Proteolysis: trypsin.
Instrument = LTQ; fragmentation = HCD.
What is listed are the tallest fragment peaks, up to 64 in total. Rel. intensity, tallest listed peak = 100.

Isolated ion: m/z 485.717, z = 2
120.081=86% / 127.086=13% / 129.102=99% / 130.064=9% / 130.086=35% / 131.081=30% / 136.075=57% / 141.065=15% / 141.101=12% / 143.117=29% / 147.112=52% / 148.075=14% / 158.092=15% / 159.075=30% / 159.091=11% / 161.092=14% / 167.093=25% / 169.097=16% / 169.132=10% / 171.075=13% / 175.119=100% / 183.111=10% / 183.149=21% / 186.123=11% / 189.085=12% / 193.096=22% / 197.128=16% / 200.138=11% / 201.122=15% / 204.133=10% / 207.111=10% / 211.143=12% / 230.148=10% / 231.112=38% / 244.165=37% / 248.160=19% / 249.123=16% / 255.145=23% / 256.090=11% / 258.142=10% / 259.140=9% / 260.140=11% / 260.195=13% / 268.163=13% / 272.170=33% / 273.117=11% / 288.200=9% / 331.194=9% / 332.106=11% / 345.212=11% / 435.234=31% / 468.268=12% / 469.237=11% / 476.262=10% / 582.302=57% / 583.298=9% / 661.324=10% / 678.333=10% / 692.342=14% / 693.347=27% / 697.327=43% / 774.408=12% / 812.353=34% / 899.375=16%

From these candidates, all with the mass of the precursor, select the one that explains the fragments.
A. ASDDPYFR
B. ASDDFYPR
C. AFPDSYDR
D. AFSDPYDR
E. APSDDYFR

ASDDFYPR, choice B. Match counts for b and y ions: 6 for A, 8 for B, 2 for C, 2 for D and 3 for E.

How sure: confident
Assignments: 120.081 immonium F, 131.081 a2, 136.075 immonium Y, 141.065 b2-H2O, 158.092 y1-NH3, 159.075 b2, 175.119 y1, 255.145 y2-NH3, 256.090 b3-H2O, 272.170 y2, 435.234 y3, 582.302 y4, 697.327 y5, 812.353 y6, 899.375 y7